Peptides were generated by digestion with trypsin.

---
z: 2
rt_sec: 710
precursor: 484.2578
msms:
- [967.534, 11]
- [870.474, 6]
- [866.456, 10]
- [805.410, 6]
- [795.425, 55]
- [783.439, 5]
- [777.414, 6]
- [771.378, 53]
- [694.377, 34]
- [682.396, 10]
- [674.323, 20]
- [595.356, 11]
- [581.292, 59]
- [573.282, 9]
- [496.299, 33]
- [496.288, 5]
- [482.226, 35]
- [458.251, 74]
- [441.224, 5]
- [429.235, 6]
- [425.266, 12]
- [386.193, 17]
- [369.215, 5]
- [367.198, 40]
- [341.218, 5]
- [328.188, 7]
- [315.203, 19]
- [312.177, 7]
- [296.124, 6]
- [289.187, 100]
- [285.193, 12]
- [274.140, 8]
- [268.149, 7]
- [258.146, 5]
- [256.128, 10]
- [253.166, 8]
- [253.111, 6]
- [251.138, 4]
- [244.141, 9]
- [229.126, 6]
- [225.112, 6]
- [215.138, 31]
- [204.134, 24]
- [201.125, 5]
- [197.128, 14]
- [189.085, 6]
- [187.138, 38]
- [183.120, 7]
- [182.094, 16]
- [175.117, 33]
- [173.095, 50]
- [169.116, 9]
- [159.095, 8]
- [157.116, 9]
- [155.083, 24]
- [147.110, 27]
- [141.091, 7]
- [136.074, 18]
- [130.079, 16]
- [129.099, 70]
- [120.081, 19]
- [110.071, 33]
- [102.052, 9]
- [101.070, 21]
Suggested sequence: TATLVDYGK
P(correct): 0.99
Calculated monoisotopic mass: 966.5022 Da | Explained intensity: 31% | Measured neutral mass: 966.501 Da
Peak identities:
| m/z | ion |
|---|---|
| 136.07 | Y immonium |
| 155.08 | b2-H2O |
| 173.10 | b2 |
| 204.13 | y2 |
| 256.13 | b3-H2O |
| 274.14 | b3 |
| 328.19 | internal LVD |
| 367.20 | y3 |
| 369.22 | b4-H2O |
| 429.24 | internal TLVD |
| 482.23 | y4 |
| 581.29 | y5 |
| 694.38 | y6 |
| 777.41 | y7-H2O |
| 795.43 | y7 |
| 866.46 | y8 |